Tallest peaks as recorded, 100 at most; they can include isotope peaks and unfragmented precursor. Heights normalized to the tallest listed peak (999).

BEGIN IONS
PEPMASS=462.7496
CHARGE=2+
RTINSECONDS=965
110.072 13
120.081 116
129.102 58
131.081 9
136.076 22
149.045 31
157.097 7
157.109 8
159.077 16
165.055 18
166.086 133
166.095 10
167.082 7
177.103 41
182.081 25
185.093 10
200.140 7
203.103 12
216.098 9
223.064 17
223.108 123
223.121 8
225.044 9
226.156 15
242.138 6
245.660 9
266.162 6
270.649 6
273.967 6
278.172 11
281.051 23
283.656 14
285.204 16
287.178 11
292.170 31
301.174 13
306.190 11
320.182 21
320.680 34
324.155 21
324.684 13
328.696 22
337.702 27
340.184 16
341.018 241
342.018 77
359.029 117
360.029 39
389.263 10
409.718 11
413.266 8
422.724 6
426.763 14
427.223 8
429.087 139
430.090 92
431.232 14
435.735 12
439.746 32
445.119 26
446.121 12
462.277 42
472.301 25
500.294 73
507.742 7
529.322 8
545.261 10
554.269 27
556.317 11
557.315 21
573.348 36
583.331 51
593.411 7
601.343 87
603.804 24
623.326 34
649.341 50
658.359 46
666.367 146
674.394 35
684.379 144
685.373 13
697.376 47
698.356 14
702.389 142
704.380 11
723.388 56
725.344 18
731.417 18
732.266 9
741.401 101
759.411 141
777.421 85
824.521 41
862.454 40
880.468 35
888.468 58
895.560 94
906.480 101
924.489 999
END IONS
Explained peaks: 120.081 imm F, 166.086 y1, 223.108 y2, 242.138 b4-NH3++, 285.204 b2, 292.170 b5-H2O++, 301.174 b5++, 324.155 y3, 472.301 a4, 500.294 b4, 573.348 a5, 583.331 b5-H2O, 601.343 b5, 674.394 a6, 684.379 b6-H2O, 702.389 b6, 731.417 a7, 741.401 b7-H2O, 759.411 b7, 924.489 p
Plausible peptides:
1. RKSQTTGF (98%)
Mods: none; Molecular formula: C39H65N13O13; Monoisotopic mass: 923.4825 Da; Intensity explained: 48%; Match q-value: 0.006

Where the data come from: Sampled organism(s): Homo sapiens. Sample details: material: primary tumor tissue (colon); clinical group: colorectal adenocarcinoma; extract: HLA class I peptides (W6/32 immunoprecipitation). Protease: none. Instrument: Orbitrap Ascend.